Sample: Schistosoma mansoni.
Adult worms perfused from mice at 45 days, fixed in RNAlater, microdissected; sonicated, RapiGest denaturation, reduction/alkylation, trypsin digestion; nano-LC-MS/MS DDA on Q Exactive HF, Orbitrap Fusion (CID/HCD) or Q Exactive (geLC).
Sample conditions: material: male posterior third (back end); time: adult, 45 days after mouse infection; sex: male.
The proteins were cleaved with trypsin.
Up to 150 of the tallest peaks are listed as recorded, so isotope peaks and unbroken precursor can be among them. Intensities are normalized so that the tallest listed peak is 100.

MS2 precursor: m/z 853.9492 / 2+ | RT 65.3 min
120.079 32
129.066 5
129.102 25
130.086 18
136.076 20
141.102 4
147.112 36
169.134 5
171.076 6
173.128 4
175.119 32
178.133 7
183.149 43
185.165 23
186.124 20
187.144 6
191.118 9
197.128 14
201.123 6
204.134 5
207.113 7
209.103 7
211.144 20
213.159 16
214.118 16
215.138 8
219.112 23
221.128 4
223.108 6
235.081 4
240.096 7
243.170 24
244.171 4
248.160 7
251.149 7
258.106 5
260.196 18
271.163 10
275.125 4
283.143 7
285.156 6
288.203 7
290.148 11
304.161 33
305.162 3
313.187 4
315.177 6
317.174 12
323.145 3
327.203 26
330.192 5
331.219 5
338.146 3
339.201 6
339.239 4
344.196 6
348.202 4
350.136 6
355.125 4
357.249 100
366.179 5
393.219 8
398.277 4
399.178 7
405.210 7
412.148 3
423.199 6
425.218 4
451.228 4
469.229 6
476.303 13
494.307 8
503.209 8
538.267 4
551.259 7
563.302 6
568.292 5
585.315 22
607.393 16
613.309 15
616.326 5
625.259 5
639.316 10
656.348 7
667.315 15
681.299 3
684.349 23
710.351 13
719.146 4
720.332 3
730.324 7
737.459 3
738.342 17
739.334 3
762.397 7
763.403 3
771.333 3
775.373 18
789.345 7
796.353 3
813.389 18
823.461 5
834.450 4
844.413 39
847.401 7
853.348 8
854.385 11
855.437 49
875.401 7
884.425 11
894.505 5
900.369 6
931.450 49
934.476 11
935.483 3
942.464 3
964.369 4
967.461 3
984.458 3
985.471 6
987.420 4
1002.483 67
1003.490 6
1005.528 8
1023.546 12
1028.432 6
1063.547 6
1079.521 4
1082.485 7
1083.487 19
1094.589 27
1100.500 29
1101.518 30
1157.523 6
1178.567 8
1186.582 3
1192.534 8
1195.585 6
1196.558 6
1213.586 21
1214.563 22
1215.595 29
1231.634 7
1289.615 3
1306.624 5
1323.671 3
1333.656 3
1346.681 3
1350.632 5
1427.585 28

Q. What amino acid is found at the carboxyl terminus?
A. Lysine (K).

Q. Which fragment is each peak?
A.
| m/z | ion |
|---|---|
| 120.08 | F immonium |
| 129.10 | y1-H2O |
| 130.09 | y1-NH3 |
| 147.11 | y1 |
| 187.14 | a2 |
| 197.13 | b2-H2O |
| 215.14 | b2 |
| 243.17 | y2-NH3 |
| 244.17 | y2-NH3 isotope |
| 260.20 | y2 |
| 323.15 | internal NHA |
| 338.15 | internal HAE |
| 339.24 | y3-H2O |
| 344.20 | b3-H2O |
| 348.20 | internal LHP |
| 357.25 | y3 |
| 366.18 | internal DLH |
| 399.18 | internal FNH |
| 494.31 | y4 |
| 585.32 | a5 |
| 607.39 | y5 |
| 613.31 | b5 |
| 616.33 | y11²⁺ |
| 656.35 | a6 |
| 667.32 | b6-NH3 |
| 684.35 | b6 |
| 796.35 | b7-NH3 |
| 813.39 | b7 |
| 823.46 | y7 |
| 884.43 | b8 |
| 894.51 | y8 |
| 967.46 | b9-H2O |
| 985.47 | b9 |
| 1005.53 | y9-H2O |
| 1023.55 | y9 |
| 1082.49 | b10-H2O |
| 1094.59 | y10 |
| 1100.50 | b10 |
| 1195.59 | b11-H2O |
| 1196.56 | b11-NH3 |
| 1213.59 | b11 |
| 1231.63 | y11 |
| 1350.63 | b12 |

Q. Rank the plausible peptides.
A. LTFNHAEATDLHPIK
Reliability: very high, 99%

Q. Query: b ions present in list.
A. b2, b5, b6, b7, b8, b9, b10, b11 and b12.

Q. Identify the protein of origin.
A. Transforming growth factor-beta-induced protein ig-h3 (A0A3Q0KT37), residues 482 to 496.

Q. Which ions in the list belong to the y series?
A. y1, y2, y3, y4, y5, y7, y8, y9, y10 and y11.